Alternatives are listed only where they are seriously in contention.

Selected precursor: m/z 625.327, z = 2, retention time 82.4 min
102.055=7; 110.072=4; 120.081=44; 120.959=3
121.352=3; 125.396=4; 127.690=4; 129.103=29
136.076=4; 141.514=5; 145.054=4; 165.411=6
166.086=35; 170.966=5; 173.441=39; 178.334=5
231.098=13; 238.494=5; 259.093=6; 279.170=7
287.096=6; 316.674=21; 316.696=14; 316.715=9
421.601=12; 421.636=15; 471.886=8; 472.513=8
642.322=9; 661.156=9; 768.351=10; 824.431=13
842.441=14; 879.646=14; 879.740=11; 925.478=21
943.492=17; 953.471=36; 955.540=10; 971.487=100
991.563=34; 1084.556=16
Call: EELNRVTELF
Match confidence: 99%
Modifications: none
Elemental formula: C55H88N14O19
Calculated mass: 1248.6350 Da
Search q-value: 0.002
Source protein: Kinesin-like protein KIF11 (KIF11, P52732)
Protein positions: 431-440
Precursor neutral mass: 1248.639 Da
Order taken from the database: L3-R5, V6-T7
Interpreted peaks: 166.086 y_1 +F | 279.170 y_2 +L | 991.563 y_8 | 259.093 b_2 +EE | 642.322 b_5 +LNR | 842.441 b_7 +VT | 971.487 b_8 +E | 1084.556 b_9 +L | 824.431 b_7-H2O | 953.471 b_8-H2O | 102.055 a_1 | 231.098 a_2 | 943.492 a_8 | 120.081 imm. F

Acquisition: The biological source of the sample is Homo sapiens. Digestion: none; peptides measured without protease treatment. The measurements were made on Orbitrap Fusion.